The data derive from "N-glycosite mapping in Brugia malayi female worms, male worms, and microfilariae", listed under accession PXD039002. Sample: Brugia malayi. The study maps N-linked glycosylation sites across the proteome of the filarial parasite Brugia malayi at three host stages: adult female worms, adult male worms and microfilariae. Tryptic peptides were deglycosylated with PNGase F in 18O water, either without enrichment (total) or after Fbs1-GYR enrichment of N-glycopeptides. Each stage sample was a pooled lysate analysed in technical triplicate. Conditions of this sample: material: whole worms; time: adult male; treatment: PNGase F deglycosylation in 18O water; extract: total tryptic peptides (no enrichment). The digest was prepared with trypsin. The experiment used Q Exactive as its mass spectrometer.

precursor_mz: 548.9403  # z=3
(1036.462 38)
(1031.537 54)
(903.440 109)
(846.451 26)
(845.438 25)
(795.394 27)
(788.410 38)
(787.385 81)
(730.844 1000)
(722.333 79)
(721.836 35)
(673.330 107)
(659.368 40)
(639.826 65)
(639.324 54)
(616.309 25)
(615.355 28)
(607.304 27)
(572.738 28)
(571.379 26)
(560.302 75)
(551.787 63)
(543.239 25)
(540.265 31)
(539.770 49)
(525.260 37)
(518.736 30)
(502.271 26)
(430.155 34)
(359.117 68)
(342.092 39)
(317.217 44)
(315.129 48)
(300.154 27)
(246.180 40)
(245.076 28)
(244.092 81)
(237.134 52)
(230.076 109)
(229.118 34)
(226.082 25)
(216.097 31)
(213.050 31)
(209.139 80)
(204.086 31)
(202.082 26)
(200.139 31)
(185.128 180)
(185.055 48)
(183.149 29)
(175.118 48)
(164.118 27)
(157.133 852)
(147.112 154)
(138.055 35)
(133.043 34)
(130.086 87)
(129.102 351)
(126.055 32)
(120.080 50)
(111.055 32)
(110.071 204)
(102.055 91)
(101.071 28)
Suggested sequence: AIDNEAKDEVNEAVK
ID confidence: very strong, 99%
Modifications: none
Elemental formula: C68H113N19O28
Calculated mass: 1643.8002 Da
Precursor mass error: -0.7 ppm
Bond coverage: 13 of 14
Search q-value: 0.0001
Protein: pyruvate dehydrogenase (acetyl-transferring) (bma-pdha-1.1, A0A0K0IQJ7)
Organism: Brugia malayi
Order not shown by the fragments: N11-E12
Annotation:
(1036.462 38) n/a
(1031.537 54) y9
(903.440 109) y8
(846.451 26) n/a
(845.438 25) n/a
(795.394 27) n/a
(788.410 38) y7
(787.385 81) y14^2
(730.844 1000) y13^2
(722.333 79) y13-NH3^2
(721.836 35) y13-H2O^2
(673.330 107) y12^2
(659.368 40) y6
(639.826 65) n/a
(639.324 54) n/a
(616.309 25) y11^2
(615.355 28) n/a
(607.304 27) y11-H2O^2
(572.738 28) n/a
(571.379 26) n/a
(560.302 75) y5
(551.787 63) y10^2
(543.239 25) b5
(540.265 31) n/a
(539.770 49) n/a
(525.260 37) y14^3
(518.736 30) n/a
(502.271 26) n/a
(430.155 34) internal-DNEA
(359.117 68) internal-DNE
(342.092 39) n/a
(317.217 44) y3
(315.129 48) internal-NEA
(300.154 27) b3
(246.180 40) y2
(245.076 28) internal-DE
(244.092 81) internal-NE
(237.134 52) n/a
(230.076 109) internal-DN
(229.118 34) internal-ID
(226.082 25) internal-NE-H2O
(216.097 31) internal-NE-CO
(213.050 31) n/a
(209.139 80) n/a
(204.086 31) n/a
(202.082 26) internal-DN-CO
(200.139 31) internal-AK
(185.128 180) b2
(185.055 48) n/a
(183.149 29) n/a
(175.118 48) n/a
(164.118 27) n/a
(157.133 852) a2
(147.112 154) y1
(138.055 35) n/a
(133.043 34) n/a
(130.086 87) y1-NH3
(129.102 351) y1-H2O
(126.055 32) n/a
(120.080 50) n/a
(111.055 32) n/a
(110.071 204) n/a
(102.055 91) E immonium
(101.071 28) n/a